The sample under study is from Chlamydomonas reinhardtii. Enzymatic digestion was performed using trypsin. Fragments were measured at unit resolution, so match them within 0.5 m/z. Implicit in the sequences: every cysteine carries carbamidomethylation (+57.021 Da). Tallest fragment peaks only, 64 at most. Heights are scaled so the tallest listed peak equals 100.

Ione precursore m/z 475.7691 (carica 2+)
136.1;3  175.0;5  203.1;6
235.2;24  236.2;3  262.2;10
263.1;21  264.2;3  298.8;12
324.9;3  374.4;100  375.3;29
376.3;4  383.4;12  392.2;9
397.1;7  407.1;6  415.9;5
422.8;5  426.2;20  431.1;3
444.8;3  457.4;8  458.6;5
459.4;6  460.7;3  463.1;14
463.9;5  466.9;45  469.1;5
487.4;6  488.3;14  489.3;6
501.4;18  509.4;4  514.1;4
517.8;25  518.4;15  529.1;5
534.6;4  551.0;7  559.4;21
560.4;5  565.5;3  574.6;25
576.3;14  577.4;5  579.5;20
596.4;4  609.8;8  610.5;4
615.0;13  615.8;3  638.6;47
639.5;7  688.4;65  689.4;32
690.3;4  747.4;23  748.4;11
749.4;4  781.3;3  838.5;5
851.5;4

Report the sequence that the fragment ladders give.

The precursor at m/z 475.7691 with charge 2+ has a neutral mass of 949.524 Da.

The y ladder begins at 19.018 (water plus a proton) and is read from the C-terminus:
y1 175.0: +156.0 = R
y2 262.2: +87.2 = S
y3 375.3: +113.1 = L/I
y4 488.3: +113.0 = L/I
y5 559.4: +71.1 = A
y6 688.4: +129.0 = E
y7 851.5: +163.1 = Y
Remainder from the last y ion to MH+: 99.0 = V

b series | from N-terminus | start H+ (1.007):
b2 263.1: +262.1 = a gap that fits D + F, or D + M(+15.99), or M + M, or V + Y (order open)
b3 392.2: +129.1 = E
b5 576.3: +184.1 = a gap that fits A + L/I, or P + S (order open)
The gap from the last b ion to the whole peptide (MH+, less water) is 356.2, which corresponds to a gap that this step does not resolve

The match is the peptide VYEALLSR. Its calculated mass is 949.523 Da. Note that the steps do not separate L from I.

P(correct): 99%
Matched peaks:
175.0 → y1
262.2 → y2
375.3 → y3
488.3 → y4
559.4 → y5
688.4 → y6
851.5 → y7
426.2 → y7²⁺
263.1 → b2
392.2 → b3
576.3 → b5
235.2 → a2
466.9 → precursor-H2O²⁺
136.1 → Y immonium
376.3 → y3 iso1
489.3 → y4 iso1
560.4 → y5 iso1
577.4 → b5 iso1